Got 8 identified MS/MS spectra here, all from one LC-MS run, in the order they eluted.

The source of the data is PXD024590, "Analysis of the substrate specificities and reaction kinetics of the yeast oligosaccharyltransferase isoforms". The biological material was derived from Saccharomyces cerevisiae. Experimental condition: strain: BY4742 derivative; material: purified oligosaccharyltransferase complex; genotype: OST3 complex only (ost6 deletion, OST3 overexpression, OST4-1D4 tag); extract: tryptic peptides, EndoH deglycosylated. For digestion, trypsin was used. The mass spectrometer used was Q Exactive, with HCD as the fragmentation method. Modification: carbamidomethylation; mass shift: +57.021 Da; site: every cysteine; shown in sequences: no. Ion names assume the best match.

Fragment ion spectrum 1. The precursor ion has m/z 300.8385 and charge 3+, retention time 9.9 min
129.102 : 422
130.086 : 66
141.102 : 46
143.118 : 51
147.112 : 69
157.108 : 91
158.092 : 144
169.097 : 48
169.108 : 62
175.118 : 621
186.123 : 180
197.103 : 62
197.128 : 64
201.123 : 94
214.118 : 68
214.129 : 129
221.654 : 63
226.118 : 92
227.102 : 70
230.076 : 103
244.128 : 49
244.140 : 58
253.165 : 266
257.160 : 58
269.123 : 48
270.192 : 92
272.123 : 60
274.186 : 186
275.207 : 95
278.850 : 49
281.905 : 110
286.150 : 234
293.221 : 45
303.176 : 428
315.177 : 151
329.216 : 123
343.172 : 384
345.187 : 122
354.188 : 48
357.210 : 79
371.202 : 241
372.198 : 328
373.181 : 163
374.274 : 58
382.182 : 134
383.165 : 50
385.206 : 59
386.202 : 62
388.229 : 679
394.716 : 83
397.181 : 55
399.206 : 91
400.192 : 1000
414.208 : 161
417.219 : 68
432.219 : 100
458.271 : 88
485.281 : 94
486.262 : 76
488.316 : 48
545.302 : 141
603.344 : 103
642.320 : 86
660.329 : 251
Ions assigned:
- 175.118: y1 +R
- 274.186: y2 +V
- 388.229: y3 +N
- 214.129: b2 +RG
- 343.172: b3 +E
- 400.192: b4 +G
- 157.108: y1-H2O
- 158.092: y1-NH3
- 257.160: y2-NH3
- 371.202: y3-NH3
- 197.103: b2-NH3
- 382.182: b4-H2O
- 383.165: b4-NH3
- 315.177: a3
- 372.198: a4
- 186.123: int NV-CO
- 214.118: int NV
First choice: RGEGINVR
Match confidence: 0.99
Not ruled out: n/a
PTMs: none

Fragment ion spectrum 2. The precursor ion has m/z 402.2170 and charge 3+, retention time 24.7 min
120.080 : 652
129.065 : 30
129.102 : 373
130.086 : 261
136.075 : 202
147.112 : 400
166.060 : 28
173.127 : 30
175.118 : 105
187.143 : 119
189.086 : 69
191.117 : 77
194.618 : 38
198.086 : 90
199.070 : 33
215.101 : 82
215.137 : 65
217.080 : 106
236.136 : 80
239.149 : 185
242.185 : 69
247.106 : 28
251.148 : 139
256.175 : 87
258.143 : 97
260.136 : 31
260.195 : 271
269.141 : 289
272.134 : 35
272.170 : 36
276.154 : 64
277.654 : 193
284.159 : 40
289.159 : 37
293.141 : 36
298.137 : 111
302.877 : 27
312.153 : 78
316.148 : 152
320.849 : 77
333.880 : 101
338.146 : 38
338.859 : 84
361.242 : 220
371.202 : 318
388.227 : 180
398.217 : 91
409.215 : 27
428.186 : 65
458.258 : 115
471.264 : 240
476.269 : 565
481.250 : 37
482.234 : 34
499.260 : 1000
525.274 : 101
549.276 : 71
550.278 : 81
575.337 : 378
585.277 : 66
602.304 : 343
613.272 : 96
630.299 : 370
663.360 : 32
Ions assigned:
- 147.112: y1 +K
- 260.195: y2 +L
- 361.242: y3 +T
- 476.269: y4 +D
- 575.337: y5 +V
- 256.175: b2 +VR
- 371.202: b3 +D
- 499.260: b4 +Q
- 630.299: b5 +M
- 129.102: y1-H2O
- 130.086: y1-NH3
- 242.185: y2-H2O
- 458.258: y4-H2O
- 239.149: b2-NH3
- 120.080: b2-NH3²⁺
- 481.250: b4-H2O
- 482.234: b4-NH3
- 613.272: b5-NH3
- 471.264: a4
- 602.304: a5
- 187.143: int TL-CO
- 189.086: int DT-CO
- 199.070: int DT-H2O
- 215.101: int VD
- 215.137: int TL
- 217.080: int DT
- 272.134: int RD
- 298.137: int VDT-H2O
- 316.148: int VDT
First choice: VRDQMVDTLK
Match confidence: 0.99
Not ruled out: n/a
PTMs: none

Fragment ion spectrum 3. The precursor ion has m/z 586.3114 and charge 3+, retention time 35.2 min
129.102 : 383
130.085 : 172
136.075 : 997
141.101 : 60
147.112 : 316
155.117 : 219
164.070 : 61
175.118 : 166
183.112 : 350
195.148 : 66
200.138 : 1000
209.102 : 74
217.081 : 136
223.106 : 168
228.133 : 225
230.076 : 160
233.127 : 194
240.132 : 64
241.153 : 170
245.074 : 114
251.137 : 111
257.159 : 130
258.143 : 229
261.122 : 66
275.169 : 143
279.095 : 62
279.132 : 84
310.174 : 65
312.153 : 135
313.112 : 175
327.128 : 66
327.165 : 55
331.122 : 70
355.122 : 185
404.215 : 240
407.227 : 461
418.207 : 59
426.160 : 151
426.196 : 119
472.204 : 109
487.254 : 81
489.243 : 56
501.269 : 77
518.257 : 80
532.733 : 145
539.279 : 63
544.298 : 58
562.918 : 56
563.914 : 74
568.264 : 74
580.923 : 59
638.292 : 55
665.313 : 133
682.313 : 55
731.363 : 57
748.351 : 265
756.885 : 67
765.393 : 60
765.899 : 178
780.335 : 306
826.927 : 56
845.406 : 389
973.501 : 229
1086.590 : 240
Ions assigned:
- 147.112: y1 +K
- 275.169: y2 +Q
- 731.363: y6
- 845.406: y7 +N
- 973.501: y8 +K
- 487.254: y8²⁺
- 1086.590: y9 +I
- 765.393: y13²⁺
- 228.133: b2 +NL
- 129.102: y1-H2O
- 130.085: y1-NH3
- 257.159: y2-H2O
- 258.143: y2-NH3
- 756.885: y13-NH3²⁺
- 200.138: a2
- 313.112: int NDT-H2O
- 331.122: int NDT
First choice: NLNDTIIKNENNVQK
Match confidence: 0.99
Not ruled out: n/a
PTMs: none

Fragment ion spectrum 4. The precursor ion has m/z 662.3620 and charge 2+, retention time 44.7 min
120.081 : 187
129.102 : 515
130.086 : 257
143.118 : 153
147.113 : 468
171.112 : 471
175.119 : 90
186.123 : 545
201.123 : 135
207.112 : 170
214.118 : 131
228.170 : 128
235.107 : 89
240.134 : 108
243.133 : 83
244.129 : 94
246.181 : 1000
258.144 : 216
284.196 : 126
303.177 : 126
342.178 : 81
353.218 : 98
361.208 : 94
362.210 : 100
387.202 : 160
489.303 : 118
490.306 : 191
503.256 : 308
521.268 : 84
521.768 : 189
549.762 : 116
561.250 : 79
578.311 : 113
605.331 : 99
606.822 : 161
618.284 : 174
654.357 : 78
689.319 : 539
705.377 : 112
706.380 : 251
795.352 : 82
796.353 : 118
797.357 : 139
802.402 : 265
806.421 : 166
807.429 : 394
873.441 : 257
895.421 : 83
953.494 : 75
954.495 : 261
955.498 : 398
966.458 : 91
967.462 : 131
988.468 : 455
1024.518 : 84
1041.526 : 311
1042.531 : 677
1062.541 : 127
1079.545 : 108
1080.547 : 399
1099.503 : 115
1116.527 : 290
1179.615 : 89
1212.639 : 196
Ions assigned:
- 147.113: y1 +K
- 246.181: y2 +V
- 361.208: y3 +D
- 489.303: y4 +K
- 705.377: y6 +TD
- 806.421: y7 +T
- 953.494: y8 +F
- 171.112: b2 +IG
- 284.196: b3 +L
- 129.102: y1-H2O
- 130.086: y1-NH3
- 228.170: y2-H2O
- 353.218: b4-H2O
- 143.118: a2
- 240.134: int GLS-H2O
- 258.144: int GLS
- 120.081: imm. F
First choice: IGLSFTTDKDVK
Match confidence: 0.99
Not ruled out: n/a
PTMs: none

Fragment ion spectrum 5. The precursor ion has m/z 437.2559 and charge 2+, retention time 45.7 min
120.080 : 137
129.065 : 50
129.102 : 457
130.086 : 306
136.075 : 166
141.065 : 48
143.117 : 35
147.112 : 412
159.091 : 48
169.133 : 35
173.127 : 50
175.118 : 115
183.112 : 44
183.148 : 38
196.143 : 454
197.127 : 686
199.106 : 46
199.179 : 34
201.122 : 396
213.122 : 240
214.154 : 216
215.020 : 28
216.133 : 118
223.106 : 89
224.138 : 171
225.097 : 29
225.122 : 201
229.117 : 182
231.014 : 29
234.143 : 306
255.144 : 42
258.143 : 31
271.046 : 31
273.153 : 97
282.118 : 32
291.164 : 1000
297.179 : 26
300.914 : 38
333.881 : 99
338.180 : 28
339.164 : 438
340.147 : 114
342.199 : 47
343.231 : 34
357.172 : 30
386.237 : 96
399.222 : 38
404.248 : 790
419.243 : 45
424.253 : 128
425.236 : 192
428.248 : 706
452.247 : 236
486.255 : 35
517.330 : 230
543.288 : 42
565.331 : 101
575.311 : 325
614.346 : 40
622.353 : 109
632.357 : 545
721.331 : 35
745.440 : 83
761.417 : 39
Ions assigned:
- 147.112: y1 +K
- 234.143: y2 +S
- 291.164: y3 +G
- 404.248: y4 +L
- 517.330: y5 +I
- 632.357: y6 +D
- 745.440: y7 +L
- 357.172: b3 +QLD
- 129.102: y1-H2O
- 130.086: y1-NH3
- 216.133: y2-H2O
- 273.153: y3-H2O
- 386.237: y4-H2O
- 614.346: y6-H2O
- 224.138: b2-H2O
- 225.122: b2-NH3
- 339.164: b3-H2O
- 340.147: b3-NH3
- 452.247: b4-H2O
- 565.331: b5-H2O
- 622.353: b6-H2O
- 214.154: a2
- 428.248: prec-H2O²⁺
- 201.122: int LD-CO
- 229.117: int LD
- 258.143: int LGS
- 342.199: int LDI
- 399.222: int DILG
First choice: QLDILGSK
Match confidence: 0.99
Not ruled out: n/a
PTMs: none

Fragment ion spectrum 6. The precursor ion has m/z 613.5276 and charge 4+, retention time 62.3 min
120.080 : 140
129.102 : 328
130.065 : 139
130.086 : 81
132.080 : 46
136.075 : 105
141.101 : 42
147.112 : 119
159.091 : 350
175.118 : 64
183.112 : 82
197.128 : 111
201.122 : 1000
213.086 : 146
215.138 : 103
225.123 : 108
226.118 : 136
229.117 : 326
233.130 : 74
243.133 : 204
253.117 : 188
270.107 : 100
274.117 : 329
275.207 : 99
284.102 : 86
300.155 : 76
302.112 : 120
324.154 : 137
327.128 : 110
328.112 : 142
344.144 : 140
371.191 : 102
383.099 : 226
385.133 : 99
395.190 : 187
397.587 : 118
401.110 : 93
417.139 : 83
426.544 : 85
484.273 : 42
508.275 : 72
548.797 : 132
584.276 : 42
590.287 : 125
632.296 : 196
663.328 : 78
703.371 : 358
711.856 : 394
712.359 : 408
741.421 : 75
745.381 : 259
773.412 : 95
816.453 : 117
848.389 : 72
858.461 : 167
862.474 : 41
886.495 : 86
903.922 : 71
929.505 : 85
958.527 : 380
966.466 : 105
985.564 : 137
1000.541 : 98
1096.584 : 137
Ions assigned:
- 147.112: y1 +K
- 275.207: y2 +K
- 862.474: y7
- 1096.584: y9 +PH
- 548.797: y9²⁺
- 663.328: y11²⁺ +DN
- 711.856: y12²⁺ +P
- 903.922: y16²⁺
- 229.117: b2 +DL
- 344.144: b3 +D
- 129.102: y1-H2O
- 130.086: y1-NH3
- 201.122: a2
- 270.107: int DGP
- 327.128: int PDN
- 328.112: int PDD
- 385.133: int DGPD
- 417.139: int DWD
- 159.091: imm. W
- 712.359: y12²⁺ iso1
First choice: DLDWDGPDDPDNPHNWSSLKK
Match confidence: 0.90
Not ruled out: n/a
PTMs: none

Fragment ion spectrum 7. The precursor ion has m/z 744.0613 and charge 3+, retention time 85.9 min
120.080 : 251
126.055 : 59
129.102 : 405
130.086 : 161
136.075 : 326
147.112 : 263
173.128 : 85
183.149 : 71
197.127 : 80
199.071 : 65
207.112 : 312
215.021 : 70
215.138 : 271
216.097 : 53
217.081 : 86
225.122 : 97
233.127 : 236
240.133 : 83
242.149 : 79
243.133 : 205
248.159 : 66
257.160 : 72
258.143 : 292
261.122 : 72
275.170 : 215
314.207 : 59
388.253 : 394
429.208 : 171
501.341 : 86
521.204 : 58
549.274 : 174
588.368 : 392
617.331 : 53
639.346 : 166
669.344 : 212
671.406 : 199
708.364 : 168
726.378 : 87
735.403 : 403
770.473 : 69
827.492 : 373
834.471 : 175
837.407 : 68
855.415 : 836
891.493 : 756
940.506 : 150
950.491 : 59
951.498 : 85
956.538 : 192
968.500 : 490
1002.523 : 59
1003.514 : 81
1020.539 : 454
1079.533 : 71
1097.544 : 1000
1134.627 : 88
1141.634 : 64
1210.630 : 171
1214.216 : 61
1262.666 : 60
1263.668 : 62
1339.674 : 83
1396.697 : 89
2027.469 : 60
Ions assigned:
- 147.112: y1 +K
- 275.170: y2 +Q
- 388.253: y3 +L
- 501.341: y4 +L
- 588.368: y5 +S
- 735.403: y6 +M(+15.99)
- 834.471: y7 +V
- 891.493: y8 +G
- 1020.539: y9 +E
- 1262.666: y11 +EI
- 429.208: b4
- 639.346: b6 +PL
- 726.378: b7 +S
- 855.415: b8 +E
- 968.500: b9 +I
- 1097.544: b10 +E
- 549.274: b10²⁺
- 1210.630: b11 +I
- 1339.674: b12 +E
- 1396.697: b13 +G
- 129.102: y1-H2O
- 130.086: y1-NH3
- 257.160: y2-H2O
- 258.143: y2-NH3
- 671.406: y6-CH4SO
- 770.473: y7-CH4SO
- 827.492: y8-CH4SO
- 956.538: y9-CH4SO
- 1002.523: y9-H2O
- 1003.514: y9-NH3
- 708.364: b7-H2O
- 837.407: b8-H2O
- 950.491: b9-H2O
- 1079.533: b10-H2O
- 940.506: a9
- 199.071: int SE-H2O
- 215.138: int EI-CO
- 217.081: int SE
- 225.122: int EI-H2O
- 242.149: int LQ
- 243.133: int EI
- 314.207: int SLL
- 669.344: int PLSEIE
- 1263.668: y11 iso1
First choice: KGNEPLSEIEIEGVM(+15.99)SLLQK
Match confidence: 0.99
Not ruled out: n/a
PTMs: oxidation on M15

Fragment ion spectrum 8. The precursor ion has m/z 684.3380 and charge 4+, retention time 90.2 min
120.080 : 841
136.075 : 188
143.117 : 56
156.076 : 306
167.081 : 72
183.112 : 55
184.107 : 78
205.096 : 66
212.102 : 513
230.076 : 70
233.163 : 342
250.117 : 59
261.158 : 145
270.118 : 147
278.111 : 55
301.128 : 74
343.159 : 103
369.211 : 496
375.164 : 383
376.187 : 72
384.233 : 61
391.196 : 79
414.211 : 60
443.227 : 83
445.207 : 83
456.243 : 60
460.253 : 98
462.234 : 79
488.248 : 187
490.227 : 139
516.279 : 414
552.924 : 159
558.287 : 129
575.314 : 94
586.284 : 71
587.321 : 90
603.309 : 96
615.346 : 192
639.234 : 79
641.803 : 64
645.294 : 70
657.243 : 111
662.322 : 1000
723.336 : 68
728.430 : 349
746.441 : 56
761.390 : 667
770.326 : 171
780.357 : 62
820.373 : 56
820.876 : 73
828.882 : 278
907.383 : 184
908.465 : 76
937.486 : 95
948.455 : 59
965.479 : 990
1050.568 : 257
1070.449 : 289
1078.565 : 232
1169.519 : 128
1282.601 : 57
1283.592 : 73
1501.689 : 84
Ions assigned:
- 156.076: y1 +H
- 270.118: y2 +N
- 657.243: y5 +EEE
- 770.326: y6 +I
- 907.383: y7 +H
- 1070.449: y8 +Y
- 1169.519: y9 +V
- 1282.601: y10 +L
- 641.803: y10²⁺
- 723.336: y11²⁺ +Y
- 780.357: y12²⁺ +N
- 828.882: y13²⁺ +P
- 552.924: y13³⁺
- 384.233: b3 +RLN
- 662.322: b5 +YD
- 761.390: b6 +V
- 908.465: b7 +F
- 965.479: b8 +G
- 1078.565: b9 +L
- 639.234: y5-H2O
- 820.373: y13-NH3²⁺
- 184.107: b3-NH3²⁺
- 645.294: b5-NH3
- 948.455: b8-NH3
- 937.486: a8
- 1050.568: a9
- 205.096: int FG
- 212.102: int PN
- 250.117: int NY-CO
- 278.111: int NY
- 301.128: int YH
- 375.164: int PNY
- 391.196: int LNY
- 414.211: int YHI
- 488.248: int LPNY
- 120.080: imm. F
- 136.075: imm. Y
- 820.876: y13-NH3²⁺ iso1
First choice: RLNYDVFGLPNYLVYHIEEENH
Match confidence: 0.99
Not ruled out: n/a
PTMs: none